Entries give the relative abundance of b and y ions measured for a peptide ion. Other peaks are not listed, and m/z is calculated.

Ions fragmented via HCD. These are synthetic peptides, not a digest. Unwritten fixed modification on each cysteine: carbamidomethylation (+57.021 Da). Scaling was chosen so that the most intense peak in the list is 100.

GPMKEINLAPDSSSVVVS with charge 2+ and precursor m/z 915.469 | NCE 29
155.081	4	b2
205.118	16	y2
286.122	3	b3
304.187	5	y3
414.217	9	b4
477.758	3	b9++
543.260	11	b5
627.313	7	b12++
656.344	23	b6
670.829	3	b13++
714.345	8	b14++
763.880	9	b15++
770.387	15	b7
813.414	8	b16++
862.948	5	b17++
876.431	19	y9
883.471	43	b8
947.468	5	y10
954.508	100	b9
1051.560	3	b10
1166.587	3	b11
1340.651	4	b13
1427.683	3	b14
1526.752	7	b15

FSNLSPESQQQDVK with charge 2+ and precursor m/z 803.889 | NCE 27
147.113	3	y1
235.108	4	b2
246.181	4	y2
349.151	24	b3
361.208	3	y3
462.235	8	b4
489.267	3	y4
529.759	9	y9++
549.267	14	b5
573.275	4	y10++
617.325	4	y5
745.384	2	y6
832.416	8	y7
961.458	3	y8
1058.511	100	y9
1145.543	45	y10
1258.627	6	y11
1372.670	2	y12

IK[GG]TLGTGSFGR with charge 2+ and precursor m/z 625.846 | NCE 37
175.119	7	y1
232.140	2	y2
356.229	5	b2
379.209	2	y3
457.277	7	b3
466.241	1	y4
523.262	8	y5
569.304	3	y10++
624.310	7	y6
681.331	41	y7
794.416	38	y8
895.463	100	y9
1137.601	7	y10

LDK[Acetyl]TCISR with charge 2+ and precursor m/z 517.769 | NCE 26
175.119	9	y1
229.118	19	b2
262.151	29	y2
375.235	13	y3
399.224	37	b3
403.713	61	y6++
461.227	32	y7++
500.271	11	b4
535.266	51	y4
636.313	100	y5
660.302	4	b5
773.386	4	b6
806.419	49	y6
921.446	50	y7

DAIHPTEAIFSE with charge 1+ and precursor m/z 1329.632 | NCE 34
187.071	2	b2
235.092	2	y2
300.155	4	b3
382.161	5	y3
437.214	100	b4
495.245	1	y4
534.267	7	b5
635.315	9	b6
695.325	1	y6
764.357	27	b7
835.394	51	b8
893.425	26	y8
948.479	35	b9
1030.484	12	y9
1095.547	12	b10
1143.568	1	y10
1182.579	3	b11
1214.605	1	y11

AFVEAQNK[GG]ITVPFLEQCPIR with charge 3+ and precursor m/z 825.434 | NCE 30
175.119	4	y1
219.113	25	b2
318.181	10	b3
385.256	8	y3
447.224	6	b4
458.239	2	y7++
501.754	3	b8++
518.261	5	b5
531.774	1	y8++
545.286	10	y4
580.300	70	y9++
608.820	4	b10++
629.834	4	y10++
646.320	5	b6
673.345	14	y5
760.362	4	b7
780.414	2	b13++
802.388	25	y6
915.472	27	y7
1002.500	9	b8
1014.538	1	y16++
1062.540	15	y8
1115.584	4	b9
1159.593	100	y9
1216.632	3	b10
1258.661	5	y10
1315.700	6	b11
1359.709	9	y11
1472.793	2	y12

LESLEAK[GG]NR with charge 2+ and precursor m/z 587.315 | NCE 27
175.119	5	y1
243.134	60	b2
289.162	14	y2
330.166	31	b3
366.193	4	y5++
422.735	6	y6++
443.250	5	b4
466.251	33	y7++
531.300	25	y3
602.337	62	y4
643.330	3	b6
731.379	73	y5
844.464	25	y6
885.468	3	b7
931.496	100	y7
1060.538	9	y8

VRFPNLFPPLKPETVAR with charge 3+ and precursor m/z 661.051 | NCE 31
175.119	9	y1
256.177	3	b2
307.674	5	b5++
336.687	9	y6++
364.216	10	b6++
400.735	8	y7++
403.245	2	b3
437.750	8	b7++
446.272	9	y4
486.277	6	b8++
505.803	17	y9++
554.330	100	y10++
575.315	7	y5
614.341	23	b5
627.864	3	y11++
672.367	94	y6
727.425	52	b6
789.954	2	y14++
800.462	16	y7
863.488	2	y15++
874.493	84	b7
913.547	9	y8
971.546	2	b8
1010.599	43	y9
1107.652	42	y10
1181.683	12	b10
1309.778	4	b11

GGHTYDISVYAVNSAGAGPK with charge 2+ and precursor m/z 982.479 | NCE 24
244.166	10	y2
252.109	41	b3
301.187	19	y3
353.157	56	b4
372.224	7	y4
429.246	20	y5
500.283	8	y6
516.220	22	b5
587.315	17	y7
631.247	60	b6
701.358	45	y8
744.331	81	b7
800.426	26	y9
831.363	24	b8
871.463	47	y10
925.458	33	y18++
930.432	37	b9
1034.526	95	y11
1093.495	34	b10
1133.595	28	y12
1164.532	24	b11
1220.627	100	y13
1263.600	15	b12
1333.711	37	y14
1448.738	37	y15
1611.801	33	y16
1712.849	24	y17